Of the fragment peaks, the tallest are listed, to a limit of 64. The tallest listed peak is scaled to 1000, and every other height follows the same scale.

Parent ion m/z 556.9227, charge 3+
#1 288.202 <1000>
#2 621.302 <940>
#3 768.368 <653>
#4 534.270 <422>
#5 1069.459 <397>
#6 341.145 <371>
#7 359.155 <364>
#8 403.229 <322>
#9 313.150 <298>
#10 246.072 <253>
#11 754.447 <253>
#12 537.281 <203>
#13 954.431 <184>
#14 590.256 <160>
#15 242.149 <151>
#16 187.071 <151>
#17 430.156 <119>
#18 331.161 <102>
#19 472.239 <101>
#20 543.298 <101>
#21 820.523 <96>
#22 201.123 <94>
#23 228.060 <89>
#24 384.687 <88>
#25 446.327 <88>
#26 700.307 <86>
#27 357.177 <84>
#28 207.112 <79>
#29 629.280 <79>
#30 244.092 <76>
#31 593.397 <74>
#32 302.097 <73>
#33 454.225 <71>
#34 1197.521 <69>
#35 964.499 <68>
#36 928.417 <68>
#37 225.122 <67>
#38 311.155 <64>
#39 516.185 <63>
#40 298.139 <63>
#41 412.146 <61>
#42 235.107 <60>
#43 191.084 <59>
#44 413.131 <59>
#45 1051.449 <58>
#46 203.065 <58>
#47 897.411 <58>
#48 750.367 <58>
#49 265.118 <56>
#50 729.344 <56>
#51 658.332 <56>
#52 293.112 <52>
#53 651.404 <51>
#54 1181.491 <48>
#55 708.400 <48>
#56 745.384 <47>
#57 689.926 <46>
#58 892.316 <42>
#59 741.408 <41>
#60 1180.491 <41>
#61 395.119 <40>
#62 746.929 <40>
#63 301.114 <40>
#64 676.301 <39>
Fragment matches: [(288.202, "y2 +LR"), (403.229, "y3 +D"), (534.270, "y4 +M"), (621.302, "y5 +S"), (311.155, "y5^2"), (768.368, "y6 +F"), (384.687, "y6^2"), (897.411, "y7 +E"), (954.431, "y8 +G"), (1069.459, "y9 +D"), (1197.521, "y10 +Q"), (246.072, "b2 +(+43.01)-DS"), (359.155, "b3 +L"), (472.239, "b4 +L"), (1051.449, "y9-H2O"), (1180.491, "y10-NH3"), (590.256, "y10-H2O^2"), (228.060, "b2-H2O"), (341.145, "b3-H2O"), (454.225, "b4-H2O"), (331.161, "a3"), (187.071, "internal GE"), (201.123, "internal SL"), (207.112, "internal FS-CO"), (235.107, "internal FS"), (242.149, "internal LQ"), (244.092, "internal QD"), (301.114, "internal QDG"), (302.097, "internal DGE"), (357.177, "internal LQD"), (430.156, "internal QDGE"), (1181.491, "y10-NH3 13C")]
Plausible peptides:
1. (+43.01)-DSLLQDGEFSMDLR 99%
Share of listed intensity explained: 73%
Precursor neutral mass: 1667.746 Da

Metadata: Sample source (organism): Homo sapiens. Conditions of this sample: strain: BT-474; material: cultured breast cancer cells; extract: full proteome, hydrophilic strong anion exchange fractionation; fraction: 20. Proteins were proteolysed with trypsin. The fragmentation method was HCD.